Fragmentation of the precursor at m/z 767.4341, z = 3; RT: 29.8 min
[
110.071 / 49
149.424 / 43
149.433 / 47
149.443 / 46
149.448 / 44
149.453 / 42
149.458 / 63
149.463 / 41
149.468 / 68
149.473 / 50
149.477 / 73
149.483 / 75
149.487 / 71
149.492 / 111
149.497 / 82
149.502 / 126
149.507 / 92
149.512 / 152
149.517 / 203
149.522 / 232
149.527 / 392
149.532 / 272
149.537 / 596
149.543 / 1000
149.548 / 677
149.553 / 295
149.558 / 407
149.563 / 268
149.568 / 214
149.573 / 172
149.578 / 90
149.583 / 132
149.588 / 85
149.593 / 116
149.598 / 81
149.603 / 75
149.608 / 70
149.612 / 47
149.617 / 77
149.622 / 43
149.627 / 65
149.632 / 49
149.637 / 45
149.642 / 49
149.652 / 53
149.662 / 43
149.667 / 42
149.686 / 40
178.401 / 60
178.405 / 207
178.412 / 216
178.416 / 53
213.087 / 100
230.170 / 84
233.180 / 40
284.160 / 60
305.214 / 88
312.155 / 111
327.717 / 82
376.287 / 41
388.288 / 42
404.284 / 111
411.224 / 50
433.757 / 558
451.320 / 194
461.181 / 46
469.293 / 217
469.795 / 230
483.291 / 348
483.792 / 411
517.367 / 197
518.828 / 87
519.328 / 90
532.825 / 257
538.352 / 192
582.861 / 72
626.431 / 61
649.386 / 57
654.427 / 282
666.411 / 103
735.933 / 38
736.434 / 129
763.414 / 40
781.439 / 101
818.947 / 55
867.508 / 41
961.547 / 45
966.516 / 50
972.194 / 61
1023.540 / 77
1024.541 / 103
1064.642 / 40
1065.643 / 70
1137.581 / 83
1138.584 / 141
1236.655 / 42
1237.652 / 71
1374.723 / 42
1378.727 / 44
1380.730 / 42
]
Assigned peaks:
| m/z | ion |
|---|---|
| 110.071 | immonium H |
| 305.214 | cleaved tag |
| 312.155 | int PDV |
| 327.717 | b3^2+ |
| 376.287 | a1 |
| 404.284 | b1 |
| 411.224 | int PDVV |
| 433.757 | b5^2+ |
| 451.320 | y1 |
| 483.291 | b6^2+ |
| 483.792 | b6^2+ isotope |
| 517.367 | b2 |
| 532.825 | b7^2+ |
| 538.352 | y2 |
| 626.431 | a3 |
| 649.386 | y3-NH3 |
| 654.427 | b3 |
| 666.411 | y3 |
| 781.439 | y4 |
| 966.516 | y6 |
| 1023.540 | y7 |
| 1064.642 | b7 |
| 1137.581 | y8 |
| 1236.655 | y9 |
Best hit: (+304.21)-VIHPDVVVNGGQDQSK(+304.21), 99%
Calculated monoisotopic mass: 2299.2781 Da; Intensity explained: 27%; Cleavages seen: 13 of 15; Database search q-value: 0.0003; Species: Homo sapiens; Neutral mass: 2299.280 Da; Peptide ends: one end was not made by the enzyme; Stretches of unproven order: P4-D5, G11-Q12

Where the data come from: This one is from Homo sapiens. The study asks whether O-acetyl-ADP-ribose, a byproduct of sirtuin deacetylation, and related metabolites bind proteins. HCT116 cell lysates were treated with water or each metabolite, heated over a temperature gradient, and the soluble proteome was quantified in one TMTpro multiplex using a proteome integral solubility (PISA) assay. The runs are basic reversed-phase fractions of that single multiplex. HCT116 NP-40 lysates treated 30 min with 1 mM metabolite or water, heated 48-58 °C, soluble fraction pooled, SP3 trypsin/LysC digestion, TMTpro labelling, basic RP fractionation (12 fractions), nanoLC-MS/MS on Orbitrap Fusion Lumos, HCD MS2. Conditions of this sample: strain: HCT116; material: cell lysate; extract: soluble fraction after 48-58 °C heat gradient; multiplexed treatments: water control, O-acetyl-ADP-ribose, ADP-ribose, nicotinamide, NAD, AMP (1 mM each). The protease used was trypsin. The instrument in this experiment was Orbitrap Fusion Lumos; ions were fragmented by HCD.